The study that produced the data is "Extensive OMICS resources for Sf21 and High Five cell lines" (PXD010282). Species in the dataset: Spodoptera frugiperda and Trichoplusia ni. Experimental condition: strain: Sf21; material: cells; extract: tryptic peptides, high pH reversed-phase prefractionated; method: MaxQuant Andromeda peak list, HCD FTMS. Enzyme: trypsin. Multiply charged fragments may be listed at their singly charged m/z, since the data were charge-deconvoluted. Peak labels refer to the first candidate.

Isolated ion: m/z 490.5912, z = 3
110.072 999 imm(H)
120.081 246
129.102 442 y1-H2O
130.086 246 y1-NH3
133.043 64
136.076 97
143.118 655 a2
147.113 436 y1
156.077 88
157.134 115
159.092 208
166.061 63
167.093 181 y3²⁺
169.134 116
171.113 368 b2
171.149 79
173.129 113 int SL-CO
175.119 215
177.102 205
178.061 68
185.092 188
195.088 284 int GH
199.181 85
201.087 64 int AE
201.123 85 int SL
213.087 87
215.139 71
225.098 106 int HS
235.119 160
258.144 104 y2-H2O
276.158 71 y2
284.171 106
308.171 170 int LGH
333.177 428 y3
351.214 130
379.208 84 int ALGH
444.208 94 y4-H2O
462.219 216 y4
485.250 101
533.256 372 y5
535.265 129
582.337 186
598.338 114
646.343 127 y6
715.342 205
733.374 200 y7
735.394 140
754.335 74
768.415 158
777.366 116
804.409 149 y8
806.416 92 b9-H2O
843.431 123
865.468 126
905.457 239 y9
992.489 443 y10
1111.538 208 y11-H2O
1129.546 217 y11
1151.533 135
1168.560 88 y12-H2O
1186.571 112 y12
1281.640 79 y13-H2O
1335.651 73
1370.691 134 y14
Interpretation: VALGHSTASLAEGEK [0.99]
Modifications: none | Elemental formula: C62H104N18O23 | Calculated monoisotopic mass: 1468.7522 Da | Precursor error: -0.3 ppm | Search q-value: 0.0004 | Observed mass: 1468.752 Da | Order not fixed by the main ion series: none